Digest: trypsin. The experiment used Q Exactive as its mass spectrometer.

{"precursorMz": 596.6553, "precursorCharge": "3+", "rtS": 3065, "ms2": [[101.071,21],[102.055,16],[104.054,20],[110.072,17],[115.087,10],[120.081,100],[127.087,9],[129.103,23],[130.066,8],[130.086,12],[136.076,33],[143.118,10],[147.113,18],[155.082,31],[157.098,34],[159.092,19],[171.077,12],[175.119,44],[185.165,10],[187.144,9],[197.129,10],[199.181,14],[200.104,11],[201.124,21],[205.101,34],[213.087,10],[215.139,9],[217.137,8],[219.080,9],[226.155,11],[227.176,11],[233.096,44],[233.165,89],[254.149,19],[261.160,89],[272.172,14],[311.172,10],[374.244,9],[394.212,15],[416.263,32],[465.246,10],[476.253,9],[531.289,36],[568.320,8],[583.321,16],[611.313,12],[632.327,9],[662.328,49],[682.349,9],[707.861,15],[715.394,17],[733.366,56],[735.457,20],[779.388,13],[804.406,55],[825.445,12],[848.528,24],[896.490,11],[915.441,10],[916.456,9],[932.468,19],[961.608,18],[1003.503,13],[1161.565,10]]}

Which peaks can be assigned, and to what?
175.119 -> y1, 416.263 -> y3, 531.289 -> y4, 662.328 -> y5, 733.366 -> y6, 804.406 -> y7, 932.468 -> y8, 1003.503 -> y9, 1161.565 -> y11, 707.861 -> y14++, 261.160 -> b2, 374.244 -> b3, 915.441 -> y8-NH3, 233.165 -> a2, 127.087 -> internal PG-CO, 129.103 -> internal GV-CO, 155.082 -> internal PG, 157.098 -> internal GV, 200.104 -> internal AQ, 254.149 -> internal PGV, 311.172 -> internal PGVG, 101.071 -> immonium Q, 104.054 -> immonium M, 120.081 -> immonium F

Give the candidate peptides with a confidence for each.
LFLPGVGTAQAAMDQLR (very high)

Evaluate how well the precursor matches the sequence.
Since the calculated m/z is 596.6539, the error works out to +2.3 ppm.